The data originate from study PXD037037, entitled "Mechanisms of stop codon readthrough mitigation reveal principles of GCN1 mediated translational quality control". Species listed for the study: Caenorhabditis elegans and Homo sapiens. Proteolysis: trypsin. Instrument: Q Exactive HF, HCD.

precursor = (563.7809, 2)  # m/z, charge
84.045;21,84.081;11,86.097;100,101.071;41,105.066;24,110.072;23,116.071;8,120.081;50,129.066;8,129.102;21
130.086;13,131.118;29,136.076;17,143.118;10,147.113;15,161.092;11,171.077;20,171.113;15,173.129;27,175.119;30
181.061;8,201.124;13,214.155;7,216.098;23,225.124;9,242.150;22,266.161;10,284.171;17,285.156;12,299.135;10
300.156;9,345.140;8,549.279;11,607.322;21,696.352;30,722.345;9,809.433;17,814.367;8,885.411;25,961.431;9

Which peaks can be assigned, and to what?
{"y1 +R": 175.119, "y5": 607.322, "y6 +D": 722.345, "y7 +Y": 885.411, "b2 +LQ": 242.150, "b2-17": 225.124, "a2": 214.155, "immonium Q-17": 84.045, "immonium L/I": 86.097, "immonium Q": 101.071, "immonium F": 120.081, "immonium Y": 136.076}

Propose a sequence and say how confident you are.
LQYDAFVDR 0.99